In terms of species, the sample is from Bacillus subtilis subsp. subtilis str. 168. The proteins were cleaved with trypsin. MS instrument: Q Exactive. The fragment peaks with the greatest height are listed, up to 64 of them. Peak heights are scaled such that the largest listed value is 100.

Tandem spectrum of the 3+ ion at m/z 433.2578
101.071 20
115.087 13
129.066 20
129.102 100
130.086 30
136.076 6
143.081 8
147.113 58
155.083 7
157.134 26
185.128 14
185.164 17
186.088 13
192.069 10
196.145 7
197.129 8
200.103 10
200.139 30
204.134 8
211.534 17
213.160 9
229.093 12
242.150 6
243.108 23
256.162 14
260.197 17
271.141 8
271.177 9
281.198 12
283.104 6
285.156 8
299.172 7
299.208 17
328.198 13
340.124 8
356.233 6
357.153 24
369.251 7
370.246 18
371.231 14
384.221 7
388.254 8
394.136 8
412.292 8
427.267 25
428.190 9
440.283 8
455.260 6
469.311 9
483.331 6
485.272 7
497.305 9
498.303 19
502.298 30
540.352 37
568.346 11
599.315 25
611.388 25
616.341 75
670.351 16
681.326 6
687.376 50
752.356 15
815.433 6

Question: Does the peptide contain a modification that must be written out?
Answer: Nope.

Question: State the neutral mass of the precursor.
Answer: Multiplying (m/z − 1.00728) by 3 gives a neutral mass of 1296.752 Da.

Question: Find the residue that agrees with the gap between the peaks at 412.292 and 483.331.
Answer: Observed 71.039, residue mass 71.037, matched to alanine (A).

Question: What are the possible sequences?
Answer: AKVIAGAANNQLK 0.99

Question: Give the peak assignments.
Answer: [(101.071, "Imm-Q"), (115.087, "int. AA-CO"), (129.066, "int. AG"), (129.102, "y1-H2O+"), (130.086, "y1-NH3+"), (143.081, "int. AA"), (147.113, "y1+"), (157.134, "int. IA-CO"), (185.128, "int. IA"), (185.164, "int. VI-CO"), (186.088, "int. AN"), (200.103, "int. AGA"), (200.139, "b2+"), (213.160, "int. VI"), (229.093, "int. NN"), (242.150, "int. QL"), (243.108, "int. NQ"), (260.197, "y2+"), (271.141, "int. AGAA"), (281.198, "b3-H2O+"), (299.208, "b3+"), (357.153, "int. NNQ"), (370.246, "y3-H2O+"), (371.231, "y3-NH3+"), (388.254, "y3+"), (412.292, "b4+"), (428.190, "int. ANNQ"), (483.331, "b5+"), (485.272, "y4-NH3+"), (502.298, "y4+"), (540.352, "b6+"), (599.315, "y5-NH3+"), (611.388, "b7+"), (616.341, "y5+"), (670.351, "y6-NH3+"), (687.376, "y6+"), (815.433, "y8+")]

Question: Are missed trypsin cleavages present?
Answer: 1; cleavage was missed after K2.

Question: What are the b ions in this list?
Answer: b2, b3, b4, b5, b6 and b7.